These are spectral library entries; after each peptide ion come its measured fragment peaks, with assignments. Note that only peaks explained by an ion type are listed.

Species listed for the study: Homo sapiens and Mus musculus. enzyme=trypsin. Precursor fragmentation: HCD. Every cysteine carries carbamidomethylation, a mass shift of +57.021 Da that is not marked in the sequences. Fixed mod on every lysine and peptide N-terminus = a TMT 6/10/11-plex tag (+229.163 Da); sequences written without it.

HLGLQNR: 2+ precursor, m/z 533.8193
> 778.4728 | 123 b(5)
> 750.4835 | 37 a(5)
> 700.4087 | 523 y(6)
> 683.3841 | 65 y(6)-NH3
> 650.4164 | 311 b(4)
> 622.4224 | 121 a(4)
> 587.3251 | 366 y(5)
> 570.2975 | 48 y(5)-NH3
> 537.3337 | 436 b(3)
> 530.3050 | 45 y(4)
> 525.3067 | 193 prec-NH3++
> 524.8136 | 58 prec-H2O++
> 480.3125 | 234 b(2)
> 452.3172 | 58 a(2)
> 417.2191 | 44 y(3)
> 412.2553 | 32 internal LGLQ
> 400.1940 | 61 y(3)-NH3
> 389.7417 | 92 b(5)++
> 367.2289 | 631 b(1)
> 339.2339 | 241 a(1)
> 325.7127 | 47 b(4)++
> 299.1712 | 31 internal GLQ
> 289.1619 | 70 y(2)
> 272.1349 | 150 y(2)-NH3
> 243.1087 | 40 internal QN
> 242.1498 | 34 internal LQ
> 230.1698 | 1000 cleaved tag
> 175.1187 | 377 y(1)
> 158.0921 | 84 y(1)-NH3
> 112.0866 | 51 Imm-R-NH3
> 110.0711 | 38 Imm-H
How sure: confident

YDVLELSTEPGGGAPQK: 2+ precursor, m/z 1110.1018
> 1280.6589 | 190 b(9) isotope
> 1279.6467 | 138 b(9)
> 1262.6523 | 114 b(9)-H2O isotope
> 1261.6420 | 82 b(9)-H2O
> 1257.6681 | 96 y(11)
> 1171.6367 | 103 y(10) isotope
> 1170.6350 | 98 y(10)
> 1133.6138 | 69 b(8)-H2O isotope
> 1132.6183 | 55 b(8)-H2O
> 1069.5745 | 61 y(9)
> 1049.5699 | 121 b(7)
> 962.5338 | 214 b(6)
> 940.5371 | 431 y(8)
> 849.4524 | 534 b(5)
> 729.4315 | 92 y(5)
> 720.4121 | 279 b(4)
> 692.4207 | 70 a(4)
> 672.4168 | 67 y(4)
> 607.3282 | 343 b(3)
> 601.3848 | 912 y(3)
> 579.3322 | 74 a(3)
> 508.2587 | 1000 b(2)
> 393.2322 | 107 b(1)
> 376.2752 | 415 y(1)
> 365.2388 | 83 a(1)
> 230.1691 | 952 cleaved tag
> 169.0965 | 78 internal AP
How sure: confident

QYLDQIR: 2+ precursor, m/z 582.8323
> 877.4609 | 442 b(5)
> 849.4666 | 79 a(5)
> 807.4357 | 301 y(6)
> 790.4102 | 28 y(6)-NH3
> 749.4035 | 964 b(4)
> 644.3729 | 77 y(5)
> 634.3766 | 267 b(3)
> 606.3817 | 56 a(3)
> 574.3212 | 103 prec-NH3++
> 573.8267 | 38 prec-H2O++
> 531.2927 | 84 y(4)
> 521.2924 | 427 b(2)
> 520.2394 | 30 internal YLDQ
> 514.2642 | 39 y(4)-NH3
> 493.2977 | 74 a(2)
> 416.2622 | 1000 y(3)
> 399.2358 | 73 y(3)-NH3
> 398.2516 | 83 y(3)-H2O
> 392.1817 | 36 internal YLD
> 358.2294 | 454 b(1)
> 357.1772 | 50 internal LDQ
> 330.2344 | 198 a(1)
> 288.2032 | 73 y(2)
> 271.1770 | 99 y(2)-NH3
> 244.0929 | 71 internal DQ
> 230.1703 | 553 cleaved tag
> 229.1187 | 44 internal LD
> 175.1190 | 672 y(1)
> 158.0924 | 168 y(1)-NH3
> 136.0755 | 41 Imm-Y
> 112.0868 | 29 Imm-R-NH3
How sure: confident

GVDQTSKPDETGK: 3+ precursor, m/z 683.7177
> 875.4655 | 309 y(6)
> 817.4303 | 42 b(6)
> 774.9368 | 64 y(10)++
> 758.4072 | 47 b(10)++
> 730.3900 | 54 b(5)
> 694.3868 | 255 b(9)++ isotope
> 693.8846 | 184 b(9)++
> 678.0457 | 57 prec-NH3+++
> 663.3864 | 234 y(4)
> 651.8651 | 123 y(8)-NH3++
> 645.3803 | 46 y(4)-H2O
> 629.3484 | 77 b(4)
> 588.3464 | 154 b(7)++ isotope
> 587.8456 | 146 b(7)++
> 534.3444 | 93 y(3)
> 501.2866 | 395 b(3)
> 433.2978 | 89 y(2)
> 386.2598 | 83 b(2)
> 376.2754 | 245 y(1)
> 358.2658 | 94 a(2)
> 287.1912 | 83 b(1)
> 230.1699 | 1000 cleaved tag
How sure: confident